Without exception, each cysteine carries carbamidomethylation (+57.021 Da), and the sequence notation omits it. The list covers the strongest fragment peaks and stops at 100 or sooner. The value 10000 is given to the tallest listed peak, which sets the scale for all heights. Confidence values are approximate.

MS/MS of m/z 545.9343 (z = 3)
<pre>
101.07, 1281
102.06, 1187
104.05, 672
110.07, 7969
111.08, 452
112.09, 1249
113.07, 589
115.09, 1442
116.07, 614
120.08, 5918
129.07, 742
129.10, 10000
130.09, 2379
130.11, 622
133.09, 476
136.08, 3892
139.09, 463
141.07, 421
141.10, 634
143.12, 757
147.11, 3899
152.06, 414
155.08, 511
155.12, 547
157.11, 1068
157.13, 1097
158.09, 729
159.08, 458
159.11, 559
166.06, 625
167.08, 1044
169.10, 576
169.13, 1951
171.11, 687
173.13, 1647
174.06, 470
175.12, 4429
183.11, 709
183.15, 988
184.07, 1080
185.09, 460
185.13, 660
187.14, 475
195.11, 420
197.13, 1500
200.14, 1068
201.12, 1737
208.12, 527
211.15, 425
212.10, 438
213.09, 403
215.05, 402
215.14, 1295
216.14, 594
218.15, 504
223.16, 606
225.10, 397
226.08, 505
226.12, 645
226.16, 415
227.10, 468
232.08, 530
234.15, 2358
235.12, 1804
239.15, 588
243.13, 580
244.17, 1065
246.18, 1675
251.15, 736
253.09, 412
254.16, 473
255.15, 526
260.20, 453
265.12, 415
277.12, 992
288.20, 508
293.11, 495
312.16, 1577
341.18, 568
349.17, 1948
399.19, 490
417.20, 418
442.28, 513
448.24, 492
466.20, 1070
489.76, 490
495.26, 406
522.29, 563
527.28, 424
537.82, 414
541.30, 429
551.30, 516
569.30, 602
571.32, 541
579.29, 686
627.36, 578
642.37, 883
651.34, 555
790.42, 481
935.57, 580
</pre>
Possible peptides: unidentified

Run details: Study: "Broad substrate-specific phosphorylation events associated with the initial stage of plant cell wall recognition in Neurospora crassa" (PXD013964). organism=Neurospora crassa. Sample conditions: strain: FGSC 2489; genotype: wild type; medium: Vogel's salts, pre-grown on 2% sucrose; treatment: cellobiose; dose: 0.5%; time: 2 minute; extract: IMAC phosphopeptide enrichment. Data acquired on Q Exactive. MS2 resolution: low (0.5 m/z tolerance).